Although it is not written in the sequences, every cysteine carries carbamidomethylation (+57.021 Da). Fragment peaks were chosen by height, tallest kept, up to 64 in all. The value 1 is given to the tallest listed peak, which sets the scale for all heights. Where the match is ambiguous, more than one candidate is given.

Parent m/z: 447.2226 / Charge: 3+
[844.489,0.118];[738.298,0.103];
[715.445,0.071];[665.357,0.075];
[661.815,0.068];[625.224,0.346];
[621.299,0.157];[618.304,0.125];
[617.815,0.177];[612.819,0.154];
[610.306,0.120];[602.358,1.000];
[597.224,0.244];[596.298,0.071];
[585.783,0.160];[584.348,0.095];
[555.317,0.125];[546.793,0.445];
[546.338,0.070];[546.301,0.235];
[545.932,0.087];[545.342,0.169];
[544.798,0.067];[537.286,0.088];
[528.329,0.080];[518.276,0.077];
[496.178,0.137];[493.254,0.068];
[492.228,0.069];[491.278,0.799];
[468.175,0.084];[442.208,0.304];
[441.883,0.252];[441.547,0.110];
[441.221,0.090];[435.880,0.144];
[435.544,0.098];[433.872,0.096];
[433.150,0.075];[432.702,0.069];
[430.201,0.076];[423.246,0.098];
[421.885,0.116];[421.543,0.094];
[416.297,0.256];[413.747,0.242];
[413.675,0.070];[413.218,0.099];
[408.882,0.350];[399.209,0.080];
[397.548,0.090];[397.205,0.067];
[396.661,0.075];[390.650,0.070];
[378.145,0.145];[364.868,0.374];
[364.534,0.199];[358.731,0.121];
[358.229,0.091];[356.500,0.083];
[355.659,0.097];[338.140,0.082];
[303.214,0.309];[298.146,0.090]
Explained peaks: {"y2 +KR": 303.214, "y3 +L": 416.297, "y4 +E": 545.342, "y5 +G": 602.358, "y6 +L": 715.445, "y6²⁺": 358.229, "y7 +E": 844.489, "y8²⁺ +H": 491.278, "y10²⁺ +DQ": 612.819, "y10³⁺": 408.882, "b4": 496.178, "b5 +E": 625.224, "b6 +L": 738.298, "y5-H2O": 584.348, "y7-H2O²⁺": 413.747, "y9-H2O²⁺": 546.301, "y9-NH3²⁺": 546.793, "a5": 597.224, "precursor-H2O³⁺": 441.221, "precursor-NH3³⁺": 441.547}
ID: DDQHELGELKR
ID confidence: 99%
Modified residues: none; Chemical formula: C55H90N18O21; Theoretical neutral mass: 1338.6528 Da; Precursor mass error: -5.1 ppm; Observed mass: 1338.646 Da

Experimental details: The specimen is from Flavobacterium sp. F52. Digestion enzyme: trypsin. Spectra were acquired on Orbitrap Fusion.